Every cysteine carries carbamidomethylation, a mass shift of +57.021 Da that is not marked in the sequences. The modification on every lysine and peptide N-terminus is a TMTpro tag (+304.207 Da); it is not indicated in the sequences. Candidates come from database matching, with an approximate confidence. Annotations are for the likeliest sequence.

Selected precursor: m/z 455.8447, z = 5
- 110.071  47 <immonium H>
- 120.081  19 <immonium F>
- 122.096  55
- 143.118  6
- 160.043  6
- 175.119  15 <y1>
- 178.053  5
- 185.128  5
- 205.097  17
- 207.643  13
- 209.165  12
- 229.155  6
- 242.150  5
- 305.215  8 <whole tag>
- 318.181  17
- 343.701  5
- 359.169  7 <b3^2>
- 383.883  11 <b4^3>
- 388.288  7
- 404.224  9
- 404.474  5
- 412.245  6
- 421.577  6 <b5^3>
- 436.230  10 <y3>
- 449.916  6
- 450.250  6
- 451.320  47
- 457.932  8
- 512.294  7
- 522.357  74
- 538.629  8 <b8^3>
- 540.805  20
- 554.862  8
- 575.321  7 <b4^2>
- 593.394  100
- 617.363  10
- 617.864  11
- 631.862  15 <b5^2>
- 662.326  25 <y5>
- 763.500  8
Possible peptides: {"HCDKLHVDPENFR": "98%"}
Theoretical neutral mass: 2274.1825 Da; Precursor error: +2.0 ppm; Cleavage: one end was not made by the enzyme; Residues whose order the peaks leave open: H1-D3, H6-D8, P9-E10, N11-F12

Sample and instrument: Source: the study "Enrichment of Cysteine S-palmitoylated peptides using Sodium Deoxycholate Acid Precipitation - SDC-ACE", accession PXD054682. Species listed for the study: Acyrthosiphon pisum and Mus musculus. Protease: trypsin. The method of fragmentation was HCD.